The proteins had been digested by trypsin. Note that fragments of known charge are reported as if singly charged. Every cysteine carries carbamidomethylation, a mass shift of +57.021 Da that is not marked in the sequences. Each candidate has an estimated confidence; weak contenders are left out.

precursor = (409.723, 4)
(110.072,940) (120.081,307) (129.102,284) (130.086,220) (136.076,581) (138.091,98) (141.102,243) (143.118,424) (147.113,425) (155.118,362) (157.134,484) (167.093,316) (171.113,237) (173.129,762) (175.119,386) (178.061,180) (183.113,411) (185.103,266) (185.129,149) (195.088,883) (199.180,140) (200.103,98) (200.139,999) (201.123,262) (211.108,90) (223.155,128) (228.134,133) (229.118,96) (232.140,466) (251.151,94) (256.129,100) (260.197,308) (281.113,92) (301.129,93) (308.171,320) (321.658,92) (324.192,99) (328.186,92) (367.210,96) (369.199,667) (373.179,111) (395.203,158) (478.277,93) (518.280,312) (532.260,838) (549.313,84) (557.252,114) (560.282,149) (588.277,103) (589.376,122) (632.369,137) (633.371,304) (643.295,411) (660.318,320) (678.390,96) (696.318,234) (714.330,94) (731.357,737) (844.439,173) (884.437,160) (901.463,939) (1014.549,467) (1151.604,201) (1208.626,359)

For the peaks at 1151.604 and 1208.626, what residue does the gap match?
They sit 57.022 apart, and that matches glycine (G) (residue mass 57.021).

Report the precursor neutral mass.
1634.863 Da, obtained as 4 × (m/z − 1.00728).

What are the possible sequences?
NLSIGHIGLAQYHGR (very high, 99%)

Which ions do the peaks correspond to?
{"110.072": "imm. H", "136.076": "imm. Y", "143.118": "int. IG-CO", "157.134": "int. LA-CO", "167.093": "int. GH-CO", "171.113": "int. IG", "173.129": "int. LS-CO", "175.119": "y1", "183.113": "int. LS-H2O", "185.103": "y3++", "185.129": "int. LA", "195.088": "int. GH", "200.103": "int. AQ", "200.139": "a2", "201.123": "int. LS", "211.108": "b2-NH3", "223.155": "int. HI-CO", "228.134": "b2", "232.140": "y2", "251.151": "int. HI", "301.129": "int. YH", "308.171": "int. IGH", "369.199": "y3", "395.203": "int. SIGH", "532.260": "y4", "643.295": "y5-NH3", "660.318": "y5", "714.330": "y6-NH3", "731.357": "y6", "844.439": "y7", "884.437": "y8-NH3", "901.463": "y8", "1014.549": "y9", "1151.604": "y10", "1208.626": "y11"}

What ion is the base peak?
m/z 200.139 is a2: the first 2 residues (NL), charge 1+, minus CO.

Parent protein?
SFRICE_000615 (SFRICE_000615, A0A2H1V112, Spodoptera frugiperda), residues 477 to 491 (not unique: other genes encoding it, 1).

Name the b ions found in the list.
b2.

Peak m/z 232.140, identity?
That's y2 at m/z 232.140, in other words the last 2 residues (GR), charge 1+.